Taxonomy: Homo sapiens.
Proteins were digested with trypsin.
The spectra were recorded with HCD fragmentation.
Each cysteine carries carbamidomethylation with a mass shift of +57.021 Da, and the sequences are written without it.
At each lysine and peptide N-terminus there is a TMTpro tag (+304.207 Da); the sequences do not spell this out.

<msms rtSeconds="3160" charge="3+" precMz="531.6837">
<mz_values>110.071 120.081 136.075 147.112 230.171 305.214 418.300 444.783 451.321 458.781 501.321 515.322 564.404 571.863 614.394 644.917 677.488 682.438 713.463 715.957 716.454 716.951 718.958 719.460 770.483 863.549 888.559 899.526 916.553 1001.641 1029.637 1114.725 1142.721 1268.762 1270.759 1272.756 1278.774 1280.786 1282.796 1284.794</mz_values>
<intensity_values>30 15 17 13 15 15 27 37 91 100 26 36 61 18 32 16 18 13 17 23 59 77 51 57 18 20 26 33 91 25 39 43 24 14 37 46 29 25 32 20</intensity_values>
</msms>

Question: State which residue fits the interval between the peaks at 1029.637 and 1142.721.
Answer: The gap amounts to 113.084; the matching residue is leucine or isoleucine (L/I) at residue mass 113.084.

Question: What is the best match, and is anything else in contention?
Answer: LGRGVELIK (good)

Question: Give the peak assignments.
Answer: y1 451.32, y2 564.40, y3 677.49, b1 418.30, b6 916.55, b6(2+) 458.78, b7 1029.64, b7(2+) 515.32, b8 1142.72, b8(2+) 571.86, b3-17 614.39, b5-17 770.48, b6-17 899.53, a6 888.56, a7 1001.64, a8 1114.73, intact tag 305.21

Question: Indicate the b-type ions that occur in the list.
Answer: b1, b6, b7 and b8.

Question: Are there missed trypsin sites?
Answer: Missed cleavages: 1; C-terminal to R3.

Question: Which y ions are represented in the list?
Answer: y1, y2 and y3.